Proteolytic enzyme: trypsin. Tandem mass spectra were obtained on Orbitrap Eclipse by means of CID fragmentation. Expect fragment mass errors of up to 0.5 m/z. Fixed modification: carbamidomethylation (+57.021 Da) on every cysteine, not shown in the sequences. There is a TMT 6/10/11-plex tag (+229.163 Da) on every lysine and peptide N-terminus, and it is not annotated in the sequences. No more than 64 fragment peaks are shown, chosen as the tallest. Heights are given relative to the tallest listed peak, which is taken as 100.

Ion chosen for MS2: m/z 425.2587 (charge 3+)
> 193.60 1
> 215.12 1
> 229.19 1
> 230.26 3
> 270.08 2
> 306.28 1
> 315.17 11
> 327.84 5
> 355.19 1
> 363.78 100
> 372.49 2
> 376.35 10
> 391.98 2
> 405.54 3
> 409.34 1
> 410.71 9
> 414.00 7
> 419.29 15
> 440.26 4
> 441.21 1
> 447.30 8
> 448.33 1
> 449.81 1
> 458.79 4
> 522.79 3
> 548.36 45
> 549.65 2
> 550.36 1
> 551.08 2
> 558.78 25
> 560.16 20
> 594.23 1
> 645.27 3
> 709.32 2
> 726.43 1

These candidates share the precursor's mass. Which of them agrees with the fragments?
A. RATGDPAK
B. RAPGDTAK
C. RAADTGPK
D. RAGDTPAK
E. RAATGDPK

Answer: B

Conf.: 99%
Fragment assignments:
b5(2+)	363.78
y1	376.35
parent-H2O(3+)	419.29
b2-NH3	440.26
b2-NH3 M+1	441.21
y2	447.30
y2 M+1	448.33
y3	548.36
b5-NH3	709.32